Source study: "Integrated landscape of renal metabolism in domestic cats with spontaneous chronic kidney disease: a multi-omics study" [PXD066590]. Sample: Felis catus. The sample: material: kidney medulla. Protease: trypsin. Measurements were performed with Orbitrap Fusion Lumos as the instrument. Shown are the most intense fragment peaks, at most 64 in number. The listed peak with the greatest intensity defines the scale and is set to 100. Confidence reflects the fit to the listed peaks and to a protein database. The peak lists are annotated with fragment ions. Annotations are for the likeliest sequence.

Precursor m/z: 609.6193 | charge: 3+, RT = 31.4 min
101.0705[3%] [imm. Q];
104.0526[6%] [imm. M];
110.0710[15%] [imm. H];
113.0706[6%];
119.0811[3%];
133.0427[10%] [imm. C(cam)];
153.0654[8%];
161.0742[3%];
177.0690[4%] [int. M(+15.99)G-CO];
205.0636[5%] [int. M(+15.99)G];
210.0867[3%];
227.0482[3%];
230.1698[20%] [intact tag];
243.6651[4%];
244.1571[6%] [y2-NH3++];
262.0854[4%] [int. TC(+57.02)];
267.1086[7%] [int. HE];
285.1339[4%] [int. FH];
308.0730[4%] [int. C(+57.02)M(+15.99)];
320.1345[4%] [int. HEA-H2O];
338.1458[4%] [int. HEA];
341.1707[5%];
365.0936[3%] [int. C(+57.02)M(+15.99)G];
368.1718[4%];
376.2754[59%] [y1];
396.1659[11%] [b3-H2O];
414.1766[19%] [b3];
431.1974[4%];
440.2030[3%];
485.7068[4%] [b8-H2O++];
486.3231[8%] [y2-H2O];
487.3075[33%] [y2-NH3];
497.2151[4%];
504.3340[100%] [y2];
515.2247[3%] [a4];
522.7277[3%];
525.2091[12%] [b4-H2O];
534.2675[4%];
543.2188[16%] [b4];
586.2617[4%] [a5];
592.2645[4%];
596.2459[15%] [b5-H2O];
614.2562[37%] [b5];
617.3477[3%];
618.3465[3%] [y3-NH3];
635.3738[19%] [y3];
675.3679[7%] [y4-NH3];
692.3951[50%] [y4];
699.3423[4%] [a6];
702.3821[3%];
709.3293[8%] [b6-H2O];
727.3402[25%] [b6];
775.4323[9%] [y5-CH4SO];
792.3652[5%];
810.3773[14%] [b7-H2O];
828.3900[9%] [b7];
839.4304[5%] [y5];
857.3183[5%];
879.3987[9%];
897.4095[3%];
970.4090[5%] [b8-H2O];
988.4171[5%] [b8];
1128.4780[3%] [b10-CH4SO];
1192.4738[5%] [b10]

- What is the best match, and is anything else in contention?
  EFHEAITC(+57.02)M(+15.99)GMQK(+229.16)
Reliability: 99%
Close rivals: none

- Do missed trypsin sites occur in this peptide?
  No missed cleavages.

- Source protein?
  Alpha-1-acid glycoprotein (ORM1, A0ABI7WZE4), residues 158 to 170; number of other genes with the same peptide: 1.

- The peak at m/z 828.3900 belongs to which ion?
  m/z 828.3900 is identified as b7, representing the first 7 residues (EFHEAIT), charge 1+.

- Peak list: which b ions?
  b3, b4, b5, b6, b7, b8 and b10.